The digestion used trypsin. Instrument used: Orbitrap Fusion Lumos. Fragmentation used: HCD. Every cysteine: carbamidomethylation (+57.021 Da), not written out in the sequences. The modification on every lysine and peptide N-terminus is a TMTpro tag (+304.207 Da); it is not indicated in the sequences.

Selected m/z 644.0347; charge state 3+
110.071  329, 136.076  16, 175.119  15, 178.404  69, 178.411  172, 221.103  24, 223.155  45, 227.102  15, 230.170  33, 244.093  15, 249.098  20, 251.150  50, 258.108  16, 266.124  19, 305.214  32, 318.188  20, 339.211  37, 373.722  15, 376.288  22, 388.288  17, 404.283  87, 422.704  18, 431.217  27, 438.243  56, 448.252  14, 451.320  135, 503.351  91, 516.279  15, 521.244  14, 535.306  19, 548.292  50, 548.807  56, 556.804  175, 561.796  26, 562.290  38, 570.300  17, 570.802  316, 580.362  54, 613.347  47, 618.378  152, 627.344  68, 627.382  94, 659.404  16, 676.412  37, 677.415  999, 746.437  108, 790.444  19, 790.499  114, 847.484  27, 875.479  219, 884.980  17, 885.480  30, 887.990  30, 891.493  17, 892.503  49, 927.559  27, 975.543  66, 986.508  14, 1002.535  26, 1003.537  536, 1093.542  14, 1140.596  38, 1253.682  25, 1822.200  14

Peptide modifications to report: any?
Modifications to report: none.

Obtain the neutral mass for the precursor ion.
1929.082 Da. Working: subtract the proton mass 1.00728 from the m/z, then multiply by 3.

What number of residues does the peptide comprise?
Length: 11 residues.

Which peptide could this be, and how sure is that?
VVDQEQHLPEK
How sure: 0.99

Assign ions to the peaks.
110.071 is imm H; 223.155 is int(HL-28); 227.102 is int(PE); 244.093 is int(DQ); 251.150 is int(HL); 258.108 is int(QE); 266.124 is int(QH); 305.214 is tag ion; 339.211 is y3(2+); 376.288 is a1; 404.283 is b1; 438.243 is y8(3+); 451.320 is y1; 503.351 is b2; 561.796 is b7-18(2+); 562.290 is b7-17(2+); 570.802 is b7(2+); 580.362 is y2; 618.378 is b3; 627.344 is b8(2+); 659.404 is y3-18; 677.415 is y3; 746.437 is b4; 790.499 is y4; 847.484 is a5; 875.479 is b5; 927.559 is y5; 975.543 is a6; 986.508 is b6-17; 1003.537 is b6; 1140.596 is b7; 1253.682 is b8